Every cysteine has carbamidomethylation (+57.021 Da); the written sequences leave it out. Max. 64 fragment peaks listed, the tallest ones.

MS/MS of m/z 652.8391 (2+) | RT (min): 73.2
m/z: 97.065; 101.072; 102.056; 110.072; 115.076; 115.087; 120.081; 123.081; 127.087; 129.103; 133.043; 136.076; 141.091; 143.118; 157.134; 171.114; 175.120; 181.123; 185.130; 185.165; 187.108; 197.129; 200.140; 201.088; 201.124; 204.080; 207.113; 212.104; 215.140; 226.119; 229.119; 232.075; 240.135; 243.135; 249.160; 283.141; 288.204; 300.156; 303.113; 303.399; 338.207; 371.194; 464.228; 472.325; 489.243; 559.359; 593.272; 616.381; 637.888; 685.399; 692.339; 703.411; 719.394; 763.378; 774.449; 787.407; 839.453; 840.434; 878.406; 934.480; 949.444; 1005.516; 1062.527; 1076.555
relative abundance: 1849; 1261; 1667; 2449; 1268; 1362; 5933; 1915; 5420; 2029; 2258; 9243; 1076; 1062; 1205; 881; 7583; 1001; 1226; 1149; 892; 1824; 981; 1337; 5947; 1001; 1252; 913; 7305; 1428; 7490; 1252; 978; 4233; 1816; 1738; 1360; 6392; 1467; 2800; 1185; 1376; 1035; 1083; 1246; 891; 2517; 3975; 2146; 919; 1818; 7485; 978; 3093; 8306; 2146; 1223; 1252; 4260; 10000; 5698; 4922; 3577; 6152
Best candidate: VEAACASGSLALR, probability 99%
Modified residues: only the fixed ones
Theoretical neutral mass: 1303.6554 Da
Intensity explained: 47%
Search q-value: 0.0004
Observed mass: 1303.664 Da
Peak assignments:
102.06	imm(E)
133.04	imm(C(cam))
157.13	int. LA-CO
175.12	y1
185.13	int. LA
201.09	int. EA
201.12	a2
204.08	int. AC-CO
229.12	b2
232.08	int. AC
288.20	y2
300.16	b3
303.11	int. AAC
371.19	b4
472.33	y4
559.36	y5
616.38	y6
685.40	y7-H2O
703.41	y7
774.45	y8
934.48	y9
1005.52	y10
1076.56	y11

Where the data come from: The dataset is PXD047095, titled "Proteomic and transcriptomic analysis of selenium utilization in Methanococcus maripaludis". Biological source: Methanococcus maripaludis. Sample details: strain: JJ (DSM 2067); genome: CP026606; material: cells; medium: McSe medium. Cleavage enzyme: trypsin. Data were collected with HCD fragmentation on Q Exactive.